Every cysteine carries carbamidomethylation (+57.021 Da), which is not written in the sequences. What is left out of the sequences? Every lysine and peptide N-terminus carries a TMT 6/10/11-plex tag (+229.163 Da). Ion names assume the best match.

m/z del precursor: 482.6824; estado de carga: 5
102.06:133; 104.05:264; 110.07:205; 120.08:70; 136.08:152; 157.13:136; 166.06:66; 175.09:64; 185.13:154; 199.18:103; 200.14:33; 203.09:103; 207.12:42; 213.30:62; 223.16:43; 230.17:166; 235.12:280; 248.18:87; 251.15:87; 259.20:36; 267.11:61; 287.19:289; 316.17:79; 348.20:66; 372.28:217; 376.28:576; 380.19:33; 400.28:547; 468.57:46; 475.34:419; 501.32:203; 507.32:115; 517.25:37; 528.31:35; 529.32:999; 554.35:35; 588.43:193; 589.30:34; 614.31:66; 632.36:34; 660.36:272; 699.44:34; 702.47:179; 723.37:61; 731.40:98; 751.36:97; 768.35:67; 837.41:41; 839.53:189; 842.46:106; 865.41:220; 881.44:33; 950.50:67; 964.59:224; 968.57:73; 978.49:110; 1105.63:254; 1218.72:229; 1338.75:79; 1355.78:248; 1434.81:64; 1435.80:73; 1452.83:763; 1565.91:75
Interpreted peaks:
376.28  y1
475.34  y2
588.43  y3
702.47  y4
839.53  y5
968.57  y6
1105.63  y7
1218.72  y8
1355.78  y9
1452.83  y10
1565.91  y11
287.19  b1
400.28  b2
529.32  b3
660.36  b4
731.40  b5
1338.75  y9-NH3
1434.81  y10-H2O
1435.80  y10-NH3
259.20  a1
372.28  a2
501.32  a3
632.36  a4
157.13  internal AL-CO
175.09  internal MA-CO
185.13  internal AL
203.09  internal MA
207.12  internal PH-CO
223.16  internal HL-CO
235.12  internal PH
251.15  internal HL
267.11  internal HE
316.17  internal MAL
348.20  internal LPH
380.19  internal LHE
517.25  internal HLHE
614.31  internal PHLHE
751.36  internal PHLHEH
102.06  imm(E)
104.05  imm(M)
110.07  imm(H)
230.17  tag ion
First choice: GLEMALLPHLHEHNLVK (0.99)
Modifications: only the fixed ones
Molecular formula: C104[13C]8H183N27[15N]2O27S
Calculated monoisotopic mass: 2408.3768 Da
Error: -0.5 ppm
Matched intensity: 82%
Backbone bonds with an ion: 16 of 16
Protein match: Conserved oligomeric Golgi complex subunit 7 (COG7, P83436)
Location: 327-343
Organism: Homo sapiens
Neutral mass: 2408.376 Da
Order not fixed by the main ion series: none

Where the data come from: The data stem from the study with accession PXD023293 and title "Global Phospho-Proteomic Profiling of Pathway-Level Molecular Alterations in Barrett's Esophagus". The material is from Homo sapiens. Enzymatic digestion was performed using trypsin. Acquisition instrument: Q Exactive HF-X. Processing: isotope clusters collapsed and converted to charge 1; other peaks left as measured.